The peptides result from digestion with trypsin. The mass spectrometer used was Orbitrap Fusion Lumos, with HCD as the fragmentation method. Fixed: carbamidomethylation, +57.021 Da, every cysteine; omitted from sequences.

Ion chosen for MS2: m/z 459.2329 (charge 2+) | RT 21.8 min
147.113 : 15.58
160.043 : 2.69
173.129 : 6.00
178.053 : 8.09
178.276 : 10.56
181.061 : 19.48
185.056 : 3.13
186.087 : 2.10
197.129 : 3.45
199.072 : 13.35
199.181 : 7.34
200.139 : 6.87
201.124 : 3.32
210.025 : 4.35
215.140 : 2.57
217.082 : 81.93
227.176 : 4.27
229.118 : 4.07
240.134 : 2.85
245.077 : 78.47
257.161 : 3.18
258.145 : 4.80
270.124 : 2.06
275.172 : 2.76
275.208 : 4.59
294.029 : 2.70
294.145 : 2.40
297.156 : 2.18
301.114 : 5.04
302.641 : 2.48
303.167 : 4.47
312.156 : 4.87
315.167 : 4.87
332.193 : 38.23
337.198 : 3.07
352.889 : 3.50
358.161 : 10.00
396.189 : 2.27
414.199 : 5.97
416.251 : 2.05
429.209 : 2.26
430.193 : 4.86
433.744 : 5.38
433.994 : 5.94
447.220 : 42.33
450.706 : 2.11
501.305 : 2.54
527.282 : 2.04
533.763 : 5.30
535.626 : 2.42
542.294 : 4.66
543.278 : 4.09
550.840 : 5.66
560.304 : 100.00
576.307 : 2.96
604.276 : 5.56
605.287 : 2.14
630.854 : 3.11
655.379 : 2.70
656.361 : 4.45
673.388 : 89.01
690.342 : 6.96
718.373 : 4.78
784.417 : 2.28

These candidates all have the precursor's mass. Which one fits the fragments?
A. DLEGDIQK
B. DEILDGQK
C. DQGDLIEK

Answer: B (DEILDGQK). Series b and y, matched ions: 5 for A, 9 for B and 2 for C.

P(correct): 99%
Peak assignments: 147.113 [y(1)], 186.087 [GQ internal], 199.181 [IL-CO internal], 201.124 [LD-CO internal], 217.082 [a(2)], 227.176 [IL internal], 229.118 [LD internal], 245.077 [b(2)], 257.161 [y(2)-H2O], 258.145 [y(2)-NH3], 275.172 [y(2)], 301.114 [DGQ internal], 315.167 [y(3)-NH3], 332.193 [y(3)], 337.198 [y(6)(2+)], 358.161 [b(3)], 414.199 [LDGQ internal], 429.209 [y(4)-H2O], 430.193 [y(4)-NH3], 447.220 [y(4)], 542.294 [y(5)-H2O], 543.278 [y(5)-NH3], 560.304 [y(5)], 655.379 [y(6)-H2O], 656.361 [y(6)-NH3], 673.388 [y(6)], 784.417 [y(7)-H2O]